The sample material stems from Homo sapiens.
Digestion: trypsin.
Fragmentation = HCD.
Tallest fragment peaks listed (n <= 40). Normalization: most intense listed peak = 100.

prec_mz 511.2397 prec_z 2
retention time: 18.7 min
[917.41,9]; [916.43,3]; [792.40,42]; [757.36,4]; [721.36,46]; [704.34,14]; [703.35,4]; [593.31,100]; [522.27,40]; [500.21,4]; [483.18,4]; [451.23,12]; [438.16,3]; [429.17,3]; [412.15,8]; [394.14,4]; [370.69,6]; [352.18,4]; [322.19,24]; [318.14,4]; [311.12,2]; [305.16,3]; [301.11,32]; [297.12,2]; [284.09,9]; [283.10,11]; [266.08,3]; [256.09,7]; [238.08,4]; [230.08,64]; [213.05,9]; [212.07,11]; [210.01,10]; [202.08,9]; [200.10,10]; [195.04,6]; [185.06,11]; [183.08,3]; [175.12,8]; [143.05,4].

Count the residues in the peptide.
The peptide is 9 residues long.

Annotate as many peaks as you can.
175.12 [y1 +R]; 322.19 [y2 +F]; 451.23 [y3 +E]; 522.27 [y4 +A]; 593.31 [y5 +A]; 721.36 [y6 +Q]; 792.40 [y7 +A]; 230.08 [b2 +DN]; 301.11 [b3 +A]; 429.17 [b4 +Q]; 500.21 [b5 +A]; 305.16 [y2-NH3]; 703.35 [y6-H2O]; 704.34 [y6-NH3]; 352.18 [y6-H2O^2]; 212.07 [b2-H2O]; 213.05 [b2-NH3]; 283.10 [b3-H2O]; 284.09 [b3-NH3]; 412.15 [b4-NH3]; 483.18 [b5-NH3]; 202.08 [a2]; 200.10 [internal-AQ]

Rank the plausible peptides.
  DNAQAAEFR (firm)

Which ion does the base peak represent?
m/z 593.31 is assigned as y5, that is, the last 5 residues (AAEFR), charge 1+.

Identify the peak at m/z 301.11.
m/z: 301.11 | Ion: b3 | Description: the first 3 residues (DNA), charge 1+